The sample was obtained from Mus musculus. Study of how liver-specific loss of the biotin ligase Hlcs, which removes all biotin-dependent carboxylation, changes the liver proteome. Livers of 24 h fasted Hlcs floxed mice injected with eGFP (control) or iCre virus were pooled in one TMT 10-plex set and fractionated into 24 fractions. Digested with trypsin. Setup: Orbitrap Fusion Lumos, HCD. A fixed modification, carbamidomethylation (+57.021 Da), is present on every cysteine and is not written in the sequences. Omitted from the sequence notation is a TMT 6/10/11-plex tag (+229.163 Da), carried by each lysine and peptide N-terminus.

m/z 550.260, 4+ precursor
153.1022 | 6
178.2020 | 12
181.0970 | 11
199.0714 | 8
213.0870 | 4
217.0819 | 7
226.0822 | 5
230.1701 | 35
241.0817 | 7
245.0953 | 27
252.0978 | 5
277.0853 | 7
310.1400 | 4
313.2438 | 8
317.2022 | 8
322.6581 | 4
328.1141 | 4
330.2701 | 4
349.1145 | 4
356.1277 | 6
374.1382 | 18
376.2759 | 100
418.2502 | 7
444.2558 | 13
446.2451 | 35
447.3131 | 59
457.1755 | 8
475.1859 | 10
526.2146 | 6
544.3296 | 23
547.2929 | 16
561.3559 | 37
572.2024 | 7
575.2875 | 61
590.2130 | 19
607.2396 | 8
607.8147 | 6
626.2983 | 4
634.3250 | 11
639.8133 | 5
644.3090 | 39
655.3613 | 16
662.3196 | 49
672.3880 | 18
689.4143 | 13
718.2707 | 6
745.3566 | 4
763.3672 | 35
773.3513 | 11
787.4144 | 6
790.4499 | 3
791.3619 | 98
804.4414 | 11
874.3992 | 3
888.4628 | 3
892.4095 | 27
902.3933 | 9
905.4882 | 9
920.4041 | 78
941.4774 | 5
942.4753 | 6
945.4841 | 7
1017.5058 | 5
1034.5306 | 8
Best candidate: SEESEEPM[Oxidation]ETDQNAK
Chance of being right: 99%
Alternative assignments: none close
Formula: C83[13C]8H146N20[15N]2O38S; Explained intensity: 85%; Bonds covered: 13 of 14; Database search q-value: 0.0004; Observed mass: 2197.011 Da; Residues whose order the peaks leave open: P7-M8
Matched peaks: 199.0714 -> internal ES-H2O, 217.0819 -> internal ES, 230.1701 -> cleaved tag, 245.0953 -> internal PM[Oxidation], 277.0853 -> internal M[Oxidation]E, 317.2022 -> b1, 356.1277 -> internal EPM[Oxidation]-H2O, 374.1382 -> internal EPM[Oxidation], 376.2759 -> y1, 418.2502 -> a2, 446.2451 -> b2, 447.3131 -> y2, 475.1859 -> internal PM[Oxidation]ET, 544.3296 -> y3-NH3, 547.2929 -> a3, 561.3559 -> y3, 575.2875 -> b3, 590.2130 -> internal PM[Oxidation]ETD, 607.8147 -> y9-CH4SO++, 634.3250 -> a4, 639.8133 -> y9++, 644.3090 -> b4-H2O, 662.3196 -> b4, 672.3880 -> y4-NH3, 689.4143 -> y4, 718.2707 -> internal PM[Oxidation]ETDQ, 763.3672 -> a5, 773.3513 -> b5-H2O, 787.4144 -> y5-NH3, 791.3619 -> b5, 804.4414 -> y5, 888.4628 -> y6-NH3, 892.4095 -> a6, 902.3933 -> b6-H2O, 905.4882 -> y6, 920.4041 -> b6, 1017.5058 -> y7-NH3, 1034.5306 -> y7